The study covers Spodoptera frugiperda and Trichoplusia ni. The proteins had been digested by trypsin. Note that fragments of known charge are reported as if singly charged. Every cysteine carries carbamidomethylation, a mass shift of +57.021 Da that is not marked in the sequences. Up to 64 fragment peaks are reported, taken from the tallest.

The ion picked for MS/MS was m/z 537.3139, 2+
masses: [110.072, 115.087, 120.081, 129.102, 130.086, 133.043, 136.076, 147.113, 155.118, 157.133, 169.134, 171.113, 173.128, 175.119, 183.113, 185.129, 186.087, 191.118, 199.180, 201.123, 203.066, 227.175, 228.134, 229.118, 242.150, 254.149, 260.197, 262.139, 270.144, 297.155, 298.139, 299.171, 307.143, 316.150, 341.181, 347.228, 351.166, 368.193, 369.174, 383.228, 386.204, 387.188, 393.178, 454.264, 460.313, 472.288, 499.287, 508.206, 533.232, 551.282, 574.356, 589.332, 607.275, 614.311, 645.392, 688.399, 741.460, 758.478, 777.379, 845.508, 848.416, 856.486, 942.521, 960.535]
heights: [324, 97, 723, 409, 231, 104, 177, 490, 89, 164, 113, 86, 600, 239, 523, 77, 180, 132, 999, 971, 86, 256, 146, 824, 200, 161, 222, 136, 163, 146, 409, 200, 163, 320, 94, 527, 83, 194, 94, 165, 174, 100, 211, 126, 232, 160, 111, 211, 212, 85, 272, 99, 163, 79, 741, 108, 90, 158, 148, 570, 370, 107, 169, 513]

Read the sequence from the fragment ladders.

The precursor, m/z 537.3139 with charge state 2+, has neutral mass 1072.613 Da.

y ions in order from the C-terminus, measured from water plus a proton (19.018):
y1 147.113: +128.095 = K
y2 260.197: +113.084 = L/I
y3 347.228: +87.031 = S
y4 460.313: +113.085 = L/I
y5 574.356: +114.043 = N
y6 645.392: +71.036 = A
y7 758.478: +113.086 = L/I
y8 845.508: +87.030 = S
y9 960.535: +115.027 = D
Gap from the last y ion to MH+: 113.09 = L/I

Series: b; read from: N-terminus; start: a proton (1.007):
b2 229.118: +228.111 = a mass that would fit D + L/I, or E + V, or M + P
b3 316.150: +87.032 = S
b? 614.311: +298.161 = unidentified residues

The peptide comes out as IDSLANLSLK, calculated mass 1072.613 Da. The steps do not tell L from I, so the letters chosen there are not shown by the ladders.

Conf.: 99%
What each peak is: a2 201.12, b2 229.12, y6 645.39, y8 845.51, y3 347.23, y9 960.54, y1 147.11, y1-18 129.10, b3-18 298.14, b3 316.15, y5 574.36, y4 460.31, y1-17 130.09, y2 260.20, internal LAN 299.17, internal AN 186.09, internal SLAN 386.20, y9-18 942.52, internal LA-28 157.13, y7 758.48, internal NL 228.13, internal DSLA 387.19, internal DS 203.07, b6 614.31, internal LA 185.13